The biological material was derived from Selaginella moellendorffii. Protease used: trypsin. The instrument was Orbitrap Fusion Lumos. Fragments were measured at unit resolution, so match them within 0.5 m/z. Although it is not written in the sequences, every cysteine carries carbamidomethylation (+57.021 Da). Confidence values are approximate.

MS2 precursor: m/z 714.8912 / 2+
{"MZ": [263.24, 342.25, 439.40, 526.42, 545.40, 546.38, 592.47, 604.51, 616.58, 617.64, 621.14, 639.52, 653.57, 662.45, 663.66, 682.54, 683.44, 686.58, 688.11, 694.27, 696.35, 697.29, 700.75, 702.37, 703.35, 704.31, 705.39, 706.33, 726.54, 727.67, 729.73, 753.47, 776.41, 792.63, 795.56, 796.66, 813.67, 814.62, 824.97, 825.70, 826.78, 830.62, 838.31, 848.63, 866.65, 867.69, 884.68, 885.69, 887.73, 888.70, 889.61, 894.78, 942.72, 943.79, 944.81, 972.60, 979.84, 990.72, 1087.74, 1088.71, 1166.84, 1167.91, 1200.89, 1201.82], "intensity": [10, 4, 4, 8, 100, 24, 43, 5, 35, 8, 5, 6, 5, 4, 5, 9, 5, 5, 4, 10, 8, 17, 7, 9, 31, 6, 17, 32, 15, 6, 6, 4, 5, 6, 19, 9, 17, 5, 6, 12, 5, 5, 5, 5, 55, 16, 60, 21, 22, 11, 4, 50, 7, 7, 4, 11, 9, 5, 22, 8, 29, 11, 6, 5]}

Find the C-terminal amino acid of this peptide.
Residue: phenylalanine (F).

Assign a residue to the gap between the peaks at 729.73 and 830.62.
Gap of 100.89 observed, consistent with residue mass 101.05 for threonine (T).

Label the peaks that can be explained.
263.24 y2 +PF
545.40 y5 +PGK
616.58 y6 +A
729.73 y7 +I
830.62 y8 +T
887.73 y9 +G
1200.89 y12 +EAL
813.67 b8
884.68 b9 +A
1166.84 b12 +PGK
682.54 b7-H2O
795.56 b8-H2O
866.65 b9-H2O
706.33 parent-H2O++
546.38 y5 isotope
617.64 y6 isotope
683.44 b7-H2O isotope
796.66 b8-H2O isotope
814.62 b8 isotope
867.69 b9-H2O isotope
885.69 b9 isotope
888.70 y9 isotope
1167.91 b12 isotope
1201.82 y12 isotope

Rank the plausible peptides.
IDEALGTIAPGKPF [99%]

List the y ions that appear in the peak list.
y2, y5, y6, y7, y8, y9 and y12.

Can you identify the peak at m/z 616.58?
The ion at m/z 616.58 is y6, corresponding to the last 6 residues (APGKPF), charge 1+.

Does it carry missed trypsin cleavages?
No missed cleavages.